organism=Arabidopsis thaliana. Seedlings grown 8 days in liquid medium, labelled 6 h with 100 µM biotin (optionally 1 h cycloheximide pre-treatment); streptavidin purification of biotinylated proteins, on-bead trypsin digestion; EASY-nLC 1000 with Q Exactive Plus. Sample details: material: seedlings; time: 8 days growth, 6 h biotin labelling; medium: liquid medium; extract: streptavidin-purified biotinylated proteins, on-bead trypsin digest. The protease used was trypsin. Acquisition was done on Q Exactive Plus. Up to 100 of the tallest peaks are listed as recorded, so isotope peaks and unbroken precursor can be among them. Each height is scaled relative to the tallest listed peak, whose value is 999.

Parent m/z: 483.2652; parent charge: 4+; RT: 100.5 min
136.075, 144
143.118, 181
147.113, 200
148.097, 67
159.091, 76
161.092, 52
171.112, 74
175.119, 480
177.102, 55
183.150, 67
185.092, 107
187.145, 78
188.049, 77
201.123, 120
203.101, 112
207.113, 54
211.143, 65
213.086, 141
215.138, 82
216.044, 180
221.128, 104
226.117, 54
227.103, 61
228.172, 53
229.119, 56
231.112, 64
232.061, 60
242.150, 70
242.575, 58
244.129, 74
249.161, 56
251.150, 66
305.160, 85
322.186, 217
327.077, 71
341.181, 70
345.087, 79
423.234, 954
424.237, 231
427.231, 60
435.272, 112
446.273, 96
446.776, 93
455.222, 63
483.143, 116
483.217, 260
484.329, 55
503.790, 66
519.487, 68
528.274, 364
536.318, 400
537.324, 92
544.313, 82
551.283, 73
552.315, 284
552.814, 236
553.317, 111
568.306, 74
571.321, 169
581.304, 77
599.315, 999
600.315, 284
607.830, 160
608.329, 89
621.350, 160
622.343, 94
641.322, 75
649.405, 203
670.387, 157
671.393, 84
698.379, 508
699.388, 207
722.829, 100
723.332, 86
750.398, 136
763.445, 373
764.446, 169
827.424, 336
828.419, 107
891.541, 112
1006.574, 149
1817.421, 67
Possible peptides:
* ERIEAVEPDKNLITFR (0.99)
Error: -0.1 ppm; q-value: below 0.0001; Observed mass: 1929.032 Da; Order taken from the database: E1-E4
What each peak is: internal-AV-28 143.12, internal-AV 171.11, y1 175.12, internal-PD-28 185.09, internal-IT-28 187.15, internal-VE-28 201.12, internal-PD 213.09, internal-IT 215.14, internal-EP 227.10, internal-VE 229.12, internal-DK 244.13, y2-17 305.16, y2 322.19, b6-17^2 341.18, y3 423.23, y3 M+1 424.24, y7^2 446.27, y7^2 M+1 446.78, internal-PDKN 455.22, y8^2 503.79, b4 528.27, y4 536.32, y4 M+1 537.32, y9^2 552.32, y9^2 M+1 552.81, y9^2 M+2 553.32, internal-PDKNL 568.31, a5 571.32, b5-18 581.30, b5 599.32, b5 M+1 600.32, y10-18^2 607.83, y10-18^2 M+1 608.33, b11^2 641.32, y5 649.41, a6 670.39, a6 M+1 671.39, b6 698.38, b6 M+1 699.39, y6 763.45, y6 M+1 764.45, b7 827.42, y7 891.54, y8 1006.57